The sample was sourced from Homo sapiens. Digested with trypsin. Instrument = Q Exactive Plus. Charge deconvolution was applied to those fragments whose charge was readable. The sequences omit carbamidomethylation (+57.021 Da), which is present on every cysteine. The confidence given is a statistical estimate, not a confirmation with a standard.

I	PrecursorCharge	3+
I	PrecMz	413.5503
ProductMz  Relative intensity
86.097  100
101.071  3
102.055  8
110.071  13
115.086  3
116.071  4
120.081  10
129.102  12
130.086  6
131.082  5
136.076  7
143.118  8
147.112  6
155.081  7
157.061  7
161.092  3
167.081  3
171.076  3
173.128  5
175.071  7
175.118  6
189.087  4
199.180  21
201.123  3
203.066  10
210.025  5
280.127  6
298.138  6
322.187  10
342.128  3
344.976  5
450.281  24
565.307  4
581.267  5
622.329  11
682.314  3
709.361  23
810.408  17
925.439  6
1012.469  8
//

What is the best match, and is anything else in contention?
1. IISDTSGDFRK 0.99

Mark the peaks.
immonium L/I = 86.097, immonium F = 120.081, y1-18 = 129.102, y1-17 = 130.086, y1 = 147.112, int(TS-28) = 161.092, int(TS-18) = 171.076, int(IS-28) = 173.128, int(SD-28) = 175.071, int(TS) = 189.087, a2 = 199.180, int(IS) = 201.123, int(SD) = 203.066, y3 = 450.281, y4 = 565.307, y5 = 622.329, y6 = 709.361, y7 = 810.408, y8 = 925.439, y9 = 1012.469